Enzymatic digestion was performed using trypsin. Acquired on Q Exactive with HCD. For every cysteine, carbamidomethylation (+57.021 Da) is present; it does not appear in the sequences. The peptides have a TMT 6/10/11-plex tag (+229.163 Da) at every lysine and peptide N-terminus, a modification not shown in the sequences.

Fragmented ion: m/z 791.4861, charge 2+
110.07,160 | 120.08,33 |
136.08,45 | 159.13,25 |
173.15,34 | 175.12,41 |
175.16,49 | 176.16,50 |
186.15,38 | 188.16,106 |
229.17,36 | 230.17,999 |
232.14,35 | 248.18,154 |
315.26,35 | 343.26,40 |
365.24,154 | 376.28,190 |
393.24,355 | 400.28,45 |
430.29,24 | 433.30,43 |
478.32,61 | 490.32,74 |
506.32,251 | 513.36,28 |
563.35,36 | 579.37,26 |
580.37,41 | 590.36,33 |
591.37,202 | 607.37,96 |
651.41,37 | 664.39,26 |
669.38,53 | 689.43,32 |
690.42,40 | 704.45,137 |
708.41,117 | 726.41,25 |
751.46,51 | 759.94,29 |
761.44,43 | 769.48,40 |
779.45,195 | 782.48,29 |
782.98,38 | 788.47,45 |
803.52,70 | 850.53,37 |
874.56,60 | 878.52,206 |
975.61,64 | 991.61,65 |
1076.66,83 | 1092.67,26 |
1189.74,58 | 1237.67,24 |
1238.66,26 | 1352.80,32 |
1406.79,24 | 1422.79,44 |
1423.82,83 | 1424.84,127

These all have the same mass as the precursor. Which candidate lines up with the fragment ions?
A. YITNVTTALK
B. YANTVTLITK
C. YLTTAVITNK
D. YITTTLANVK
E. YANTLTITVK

Result: C, YLTTAVITNK.

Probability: 99%
Fragment annotation:
136.08 → Imm-Y
230.17 → whole tag
365.24 → a1
376.28 → y1
393.24 → b1
478.32 → a2
490.32 → y2
506.32 → b2
579.37 → a3
591.37 → y3
607.37 → b3
704.45 → y4
708.41 → b4
761.44 → b5-H2O
779.45 → b5
782.48 → parent-H2O++
782.98 → parent-NH3++
803.52 → y5
850.53 → a6
874.56 → y6
878.52 → b6
975.61 → y7
991.61 → b7
1076.66 → y8
1189.74 → y9